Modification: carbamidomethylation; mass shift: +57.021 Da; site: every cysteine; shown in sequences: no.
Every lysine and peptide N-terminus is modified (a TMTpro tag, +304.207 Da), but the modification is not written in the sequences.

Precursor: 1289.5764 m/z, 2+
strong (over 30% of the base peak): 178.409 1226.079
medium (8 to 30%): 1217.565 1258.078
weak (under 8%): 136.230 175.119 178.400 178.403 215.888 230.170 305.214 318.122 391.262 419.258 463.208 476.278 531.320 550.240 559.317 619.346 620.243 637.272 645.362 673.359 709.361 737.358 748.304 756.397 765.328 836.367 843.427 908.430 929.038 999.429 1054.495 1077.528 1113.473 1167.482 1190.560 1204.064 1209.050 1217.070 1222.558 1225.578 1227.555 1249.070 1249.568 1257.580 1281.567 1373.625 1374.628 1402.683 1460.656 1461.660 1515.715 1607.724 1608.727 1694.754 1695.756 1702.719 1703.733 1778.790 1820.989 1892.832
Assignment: NGM(ox)NM(ox)SFSFLNYAQSSQCR [99%]
Precursor mass error: +0.4 ppm
Species: Homo sapiens
Neutral mass: 2577.138 Da
Residues whose order the peaks leave open: M3-N4, F9-L10, Q17-C18
Interpreted peaks: y9 at 1113.47; b1 at 419.26; y7 at 836.37; y13 iso1 at 1608.73; y14 iso1 at 1695.76; parent-CH4SO(2+) at 1257.58; y6 at 765.33; a1 at 391.26; y11 iso1 at 1374.63; y8 at 999.43; y12 at 1460.66; y11 at 1373.63; y13 at 1607.72; y5 at 637.27; y1 at 175.12; b4-CH4SO at 673.36; y4 at 550.24; y14 at 1694.75; b2 at 476.28; y5-NH3 at 620.24; a4 at 709.36; b7-CH4SO at 1054.50; b3-CH4SO at 559.32; tag ion at 305.21; y6-NH3 at 748.30; y2-NH3 at 318.12; b4 at 737.36; b11-CH4SO at 1515.72; y3 at 463.21

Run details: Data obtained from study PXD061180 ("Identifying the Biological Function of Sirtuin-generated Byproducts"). The sample was obtained from Homo sapiens. Sample details: strain: HCT116; material: cell lysate; extract: soluble fraction after 48-58 °C heat gradient; multiplexed treatments: water control, O-acetyl-ADP-ribose, ADP-ribose, nicotinamide, NAD, AMP (1 mM each). Peptides were produced with trypsin as the protease. The fragmentation method was HCD, and the measurements were made on Orbitrap Fusion Lumos.